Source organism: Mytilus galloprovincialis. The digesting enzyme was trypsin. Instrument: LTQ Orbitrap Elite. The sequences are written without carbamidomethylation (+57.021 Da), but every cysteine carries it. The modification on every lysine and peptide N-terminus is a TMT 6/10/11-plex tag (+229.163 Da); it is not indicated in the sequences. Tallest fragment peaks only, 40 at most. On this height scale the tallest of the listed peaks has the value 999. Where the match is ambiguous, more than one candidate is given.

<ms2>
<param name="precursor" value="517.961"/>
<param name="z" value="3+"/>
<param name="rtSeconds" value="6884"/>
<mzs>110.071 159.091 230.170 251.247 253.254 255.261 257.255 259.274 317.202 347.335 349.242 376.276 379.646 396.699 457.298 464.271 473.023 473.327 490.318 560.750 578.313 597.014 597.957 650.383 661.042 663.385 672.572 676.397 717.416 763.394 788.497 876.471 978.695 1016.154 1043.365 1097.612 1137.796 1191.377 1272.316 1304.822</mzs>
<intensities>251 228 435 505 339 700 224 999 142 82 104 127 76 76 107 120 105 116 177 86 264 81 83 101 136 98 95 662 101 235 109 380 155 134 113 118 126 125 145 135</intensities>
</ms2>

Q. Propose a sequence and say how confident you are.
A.
#1 SFNQGIWNK (prob. 0.99)

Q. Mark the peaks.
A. 676.397 y3+, 230.170 intact tag, 876.471 b6+, 578.313 b3+, 763.394 b5+, 159.091 Imm-W, 490.318 y2+, 317.202 b1+, 376.276 y1+, 464.271 b2+

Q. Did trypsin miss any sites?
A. None.

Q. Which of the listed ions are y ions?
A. y1, y2 and y3.

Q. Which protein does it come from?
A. Uncharacterized protein (MGAL_10B079475, A0A8B6GZT6), residues 182 to 190.

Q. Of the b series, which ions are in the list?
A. b1, b2, b3, b5 and b6.